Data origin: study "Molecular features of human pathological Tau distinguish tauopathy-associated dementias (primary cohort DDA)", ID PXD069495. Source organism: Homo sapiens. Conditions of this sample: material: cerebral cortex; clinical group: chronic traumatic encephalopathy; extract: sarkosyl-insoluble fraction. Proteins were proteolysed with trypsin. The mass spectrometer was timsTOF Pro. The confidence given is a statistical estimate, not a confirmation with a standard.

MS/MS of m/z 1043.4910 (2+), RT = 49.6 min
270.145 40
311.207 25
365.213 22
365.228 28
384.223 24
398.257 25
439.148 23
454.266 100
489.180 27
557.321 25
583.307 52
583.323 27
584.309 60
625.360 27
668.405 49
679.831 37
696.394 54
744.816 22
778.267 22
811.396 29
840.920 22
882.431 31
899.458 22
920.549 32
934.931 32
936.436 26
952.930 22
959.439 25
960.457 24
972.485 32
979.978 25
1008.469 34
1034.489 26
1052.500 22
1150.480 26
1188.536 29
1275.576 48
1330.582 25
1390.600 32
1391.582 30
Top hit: APTLAELDSSESEEETLHK
Probability: 90%
Mods: none
Matched intensity: 37%
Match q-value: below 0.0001
Order taken from the database: A1-P2, L4-A5, S10-E13, E14-K19
Fragment assignments: 454.266: b5; 696.394: b7; 583.307: b6; 1275.576: y11; 270.145: b3; 1390.600: y12; 1188.536: y10; 489.180: internal EEET; 1034.489: p-H2O^2+; 959.439: y17^2+; 1330.582: b13; 365.213: b4-H2O